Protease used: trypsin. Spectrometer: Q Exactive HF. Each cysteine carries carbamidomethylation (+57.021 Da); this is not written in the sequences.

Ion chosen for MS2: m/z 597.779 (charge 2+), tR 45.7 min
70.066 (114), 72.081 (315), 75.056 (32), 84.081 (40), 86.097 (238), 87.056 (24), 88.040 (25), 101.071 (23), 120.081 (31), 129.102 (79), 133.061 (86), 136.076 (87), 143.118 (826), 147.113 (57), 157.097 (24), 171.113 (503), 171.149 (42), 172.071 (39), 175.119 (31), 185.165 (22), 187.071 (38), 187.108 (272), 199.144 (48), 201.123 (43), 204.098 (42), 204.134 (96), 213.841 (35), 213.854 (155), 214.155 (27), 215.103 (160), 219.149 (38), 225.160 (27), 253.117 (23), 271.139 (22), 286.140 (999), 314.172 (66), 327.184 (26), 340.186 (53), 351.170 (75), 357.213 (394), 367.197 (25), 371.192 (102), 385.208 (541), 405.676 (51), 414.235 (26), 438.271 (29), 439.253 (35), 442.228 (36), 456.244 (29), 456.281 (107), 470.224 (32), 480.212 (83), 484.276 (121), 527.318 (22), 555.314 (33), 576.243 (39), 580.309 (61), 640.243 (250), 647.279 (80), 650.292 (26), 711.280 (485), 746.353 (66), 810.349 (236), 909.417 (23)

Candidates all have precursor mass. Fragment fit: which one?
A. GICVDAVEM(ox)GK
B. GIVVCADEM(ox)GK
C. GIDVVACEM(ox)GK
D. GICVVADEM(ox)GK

Option C, GIDVVACEM(ox)GK.

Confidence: very strong, 99%
Peak labels:
mz,ion
72.081,imm. V
84.081,imm. K-NH3
86.097,imm. L/I
88.040,imm. D
129.102,y1-H2O
143.118,a2
147.113,y1
171.113,b2
171.149,internal VV-CO
187.108,y2-NH3
199.144,internal VV
204.134,y2
215.103,internal DV
286.140,b3
314.172,internal DVV
351.170,y3
357.213,a4
367.197,b4-H2O
385.208,b4
405.676,y7++
456.281,a5
480.212,y4
484.276,b5
527.318,a6
555.314,b6
576.243,y5-CH4SO
640.243,y5
647.279,y6-CH4SO
711.280,y6
746.353,y7-CH4SO
810.349,y7
909.417,y8